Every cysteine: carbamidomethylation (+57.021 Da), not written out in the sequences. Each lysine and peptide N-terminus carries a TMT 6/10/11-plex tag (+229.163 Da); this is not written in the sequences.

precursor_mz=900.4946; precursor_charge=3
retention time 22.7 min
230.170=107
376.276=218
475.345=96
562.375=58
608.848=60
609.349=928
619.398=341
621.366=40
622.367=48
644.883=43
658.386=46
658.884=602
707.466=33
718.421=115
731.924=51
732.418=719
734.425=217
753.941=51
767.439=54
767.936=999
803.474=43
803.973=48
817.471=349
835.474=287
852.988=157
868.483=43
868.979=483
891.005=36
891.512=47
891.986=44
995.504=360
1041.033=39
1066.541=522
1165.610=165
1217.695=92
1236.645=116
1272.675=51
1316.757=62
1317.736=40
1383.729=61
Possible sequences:
- KTQAGGTDVFAVACTDGSVK (confidence 0.99)
Mods: only the fixed ones
Elemental formula: C108[13C]12H198N27[15N]3O37S
Share of listed intensity explained: 82%
Cleavages seen: 12 of 19
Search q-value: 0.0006
Source protein: Intraflagellar transport protein 80 (CHLRE_03g204150v5, A5Z0S9)
Position in protein: 69-88
Measured neutral mass: 2698.462 Da
What each peak is:
mz,ion
230.170,intact tag
376.276,y1
475.345,y2
562.375,y3
609.349,b8++
619.398,y4
658.884,b9++
732.418,b10++
734.425,y5
767.936,b11++
817.471,b12++
835.474,y6
852.988,b13++
995.504,y7
1041.033,b16++
1066.541,y8
1165.610,y9
1217.695,b8
1236.645,y10
1316.757,b9

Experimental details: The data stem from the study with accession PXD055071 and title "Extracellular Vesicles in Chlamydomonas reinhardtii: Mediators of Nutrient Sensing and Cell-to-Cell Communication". The sample originates from Chlamydomonas reinhardtii. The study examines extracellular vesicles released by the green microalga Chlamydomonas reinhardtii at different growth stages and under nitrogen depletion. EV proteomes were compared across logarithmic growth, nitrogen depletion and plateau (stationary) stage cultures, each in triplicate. Experimental condition: material: extracellular vesicles from culture medium. Peptides were produced with trypsin as the protease. The mass spectrometer used was Orbitrap Fusion, with HCD as the fragmentation method.